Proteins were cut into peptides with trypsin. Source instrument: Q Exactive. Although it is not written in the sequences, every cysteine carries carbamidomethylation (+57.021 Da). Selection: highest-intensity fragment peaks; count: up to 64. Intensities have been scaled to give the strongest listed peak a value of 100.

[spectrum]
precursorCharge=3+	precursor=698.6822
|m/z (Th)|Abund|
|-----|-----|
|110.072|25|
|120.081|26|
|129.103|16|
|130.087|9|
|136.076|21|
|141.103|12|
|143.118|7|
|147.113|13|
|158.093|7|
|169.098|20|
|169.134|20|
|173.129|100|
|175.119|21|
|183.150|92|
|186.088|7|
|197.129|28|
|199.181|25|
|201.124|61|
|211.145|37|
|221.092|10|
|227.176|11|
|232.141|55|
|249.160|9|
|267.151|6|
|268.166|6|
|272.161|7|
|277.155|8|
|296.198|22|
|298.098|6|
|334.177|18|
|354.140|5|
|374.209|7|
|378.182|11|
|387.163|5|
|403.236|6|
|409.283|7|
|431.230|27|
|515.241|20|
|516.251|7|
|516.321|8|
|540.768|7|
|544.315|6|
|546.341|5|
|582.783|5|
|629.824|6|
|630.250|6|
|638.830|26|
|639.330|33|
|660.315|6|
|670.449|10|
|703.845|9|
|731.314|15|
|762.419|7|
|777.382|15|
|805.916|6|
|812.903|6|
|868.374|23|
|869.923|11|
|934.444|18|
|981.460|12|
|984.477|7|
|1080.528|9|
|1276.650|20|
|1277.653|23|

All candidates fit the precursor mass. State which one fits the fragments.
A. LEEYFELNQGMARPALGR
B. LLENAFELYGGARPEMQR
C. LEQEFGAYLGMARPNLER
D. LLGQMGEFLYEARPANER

Candidate B. Matched b and y ions stand at 2 for A, 11 for B, 1 for C and 3 for D.

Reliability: 0.99
Peak identities: imm. F 120.081, imm. Y 136.076, y1-NH3 158.093, y1 175.119, internal GGA 186.088, a2 199.181, b2 227.176, internal LYG 334.177, y10++ 582.783, y11++ 639.330, y5 660.315, y12++ 703.845, y13++ 777.382, y14++ 812.903, y15++ 869.923, y16++ 934.444, y9-NH3 984.477, y11 1277.653